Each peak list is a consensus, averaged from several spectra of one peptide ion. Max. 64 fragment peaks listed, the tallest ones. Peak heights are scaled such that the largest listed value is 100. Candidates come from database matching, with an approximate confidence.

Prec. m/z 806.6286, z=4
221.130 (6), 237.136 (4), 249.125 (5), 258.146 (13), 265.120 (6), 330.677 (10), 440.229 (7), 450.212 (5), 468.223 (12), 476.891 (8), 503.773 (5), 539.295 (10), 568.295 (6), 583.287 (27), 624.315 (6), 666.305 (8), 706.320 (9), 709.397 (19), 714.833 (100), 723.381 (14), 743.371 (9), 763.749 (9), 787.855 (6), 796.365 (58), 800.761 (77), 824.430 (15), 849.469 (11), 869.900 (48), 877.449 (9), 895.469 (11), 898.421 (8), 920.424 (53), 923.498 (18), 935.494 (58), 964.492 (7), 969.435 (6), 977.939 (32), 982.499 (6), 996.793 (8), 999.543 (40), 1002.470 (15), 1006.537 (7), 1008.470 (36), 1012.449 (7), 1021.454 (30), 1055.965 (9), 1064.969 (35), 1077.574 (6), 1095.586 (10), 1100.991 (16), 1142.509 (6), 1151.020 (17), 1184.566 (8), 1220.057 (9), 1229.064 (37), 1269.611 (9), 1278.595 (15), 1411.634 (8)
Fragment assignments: 583.287 is y5 | 666.305 is y11++ | 714.833 is y12++ +P | 476.891 is y12+++ | 796.365 is y13++ +Y | 869.900 is y14++ +F | 920.424 is y15++ +T | 977.939 is y16++ +D | 1021.454 is y17++ +S | 1064.969 is y18++ +S | 1151.020 is y20++ +TA | 1229.064 is y22++ +GV | 1278.595 is y23++ +V | 1008.470 is y28+++ | 258.146 is b3 +SIG | 824.430 is b9 | 923.498 is b10 +V | 1095.586 is b12 +TA | 743.371 is b16++ | 1411.634 is y12-NH3 | 706.320 is y12-NH3++ | 787.855 is y13-NH3++ | 1012.449 is y17-H2O++ | 1055.965 is y18-H2O++ | 1142.509 is y20-NH3++ | 1220.057 is y22-H2O++ | 1006.537 is b11-H2O | 503.773 is b11-H2O++ | 1077.574 is b12-H2O | 539.295 is b12-H2O++ | 221.130 is TF-CO internal | 237.136 is HV internal | 249.125 is TF internal | 265.120 is TY internal | 568.295 is PGQER internal
Assignment: SIGATTHVGVTASSDTFYPGQERYDTYSGR
P(correct): 99%
Mods: none; Formula: C139H207N39O50; Theoretical neutral mass: 3222.4854 Da; Share of listed intensity explained: 65%

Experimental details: Organism: Escherichia coli. Peptides were fragmented with HCD.